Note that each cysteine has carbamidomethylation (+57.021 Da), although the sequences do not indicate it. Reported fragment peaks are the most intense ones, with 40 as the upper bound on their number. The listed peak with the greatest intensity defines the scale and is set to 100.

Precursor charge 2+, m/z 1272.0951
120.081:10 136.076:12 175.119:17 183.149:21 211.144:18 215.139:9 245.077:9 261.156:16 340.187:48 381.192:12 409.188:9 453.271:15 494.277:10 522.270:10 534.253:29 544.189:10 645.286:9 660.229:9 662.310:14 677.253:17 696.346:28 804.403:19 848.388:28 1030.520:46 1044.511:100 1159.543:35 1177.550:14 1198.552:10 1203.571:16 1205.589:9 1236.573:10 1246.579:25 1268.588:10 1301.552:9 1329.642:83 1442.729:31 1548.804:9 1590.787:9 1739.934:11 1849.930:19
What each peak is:
261.156,y2 +NK
534.253,y5 +SAD
662.310,y6 +Q
848.388,y7 +W
1044.511,y9 +PV
1159.543,y10 +D
1329.642,y12 +GI
1442.729,y13 +I
645.286,y6-17
677.253,b6-17
120.081,F immonium
136.076,Y immonium
Putative IDs: {"TSYNNNPYFIGIDPVWQSADNK": "90%"}
PTMs: none
Elemental formula: C115H163N29O37
Calculated monoisotopic mass: 2542.1765 Da
Precursor error: -0.3 ppm
Intensity explained: 47%
Bonds covered: 8 of 21
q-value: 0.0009
Neutral mass: 2542.176 Da

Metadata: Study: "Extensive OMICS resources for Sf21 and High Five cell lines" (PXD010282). Species in the dataset: Spodoptera frugiperda and Trichoplusia ni. Conditions of this sample: strain: Sf21; material: cells; extract: tryptic peptides, high pH reversed-phase prefractionated; method: MaxQuant Andromeda peak list, HCD FTMS. The proteins had been digested by trypsin. Where isotope peaks gave a fragment's charge, it was converted to its singly charged m/z.